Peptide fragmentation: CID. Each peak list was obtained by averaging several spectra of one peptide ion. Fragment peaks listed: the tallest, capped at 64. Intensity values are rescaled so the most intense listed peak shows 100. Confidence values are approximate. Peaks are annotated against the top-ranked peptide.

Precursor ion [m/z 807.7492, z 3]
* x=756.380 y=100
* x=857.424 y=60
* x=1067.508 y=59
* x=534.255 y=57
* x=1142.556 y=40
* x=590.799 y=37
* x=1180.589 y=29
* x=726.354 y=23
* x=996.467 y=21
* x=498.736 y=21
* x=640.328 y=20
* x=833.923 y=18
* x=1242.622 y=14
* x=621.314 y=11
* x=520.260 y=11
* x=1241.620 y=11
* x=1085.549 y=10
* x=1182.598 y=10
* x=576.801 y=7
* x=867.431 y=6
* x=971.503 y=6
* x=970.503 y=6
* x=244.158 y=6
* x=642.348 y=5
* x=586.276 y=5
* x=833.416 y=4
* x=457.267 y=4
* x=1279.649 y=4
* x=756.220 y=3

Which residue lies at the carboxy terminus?
The residue is lysine (K).

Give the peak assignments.
244.158 -> y2 +PK, 457.267 -> y4 +NV, 756.380 -> y7 +PSD, 857.424 -> y8 +T, 970.503 -> y9 +I, 1085.549 -> y10 +D, 1142.556 -> y11 +G, 1241.620 -> y12 +V, 621.314 -> y12++, 867.431 -> b8, 996.467 -> b9 +E, 498.736 -> b9++, 1067.508 -> b10 +A, 534.255 -> b10++, 1180.589 -> b11 +I, 590.799 -> b11++, 1279.649 -> b12 +V, 640.328 -> b12++, 726.354 -> b14++ +GD, 833.416 -> b16++ +IT, 971.503 -> y9 isotope, 1242.622 -> y12 isotope

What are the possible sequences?
M[Oxidation]AIVHDIAEAIVGDITPSDNVPK
Estimated confidence: very high, 99%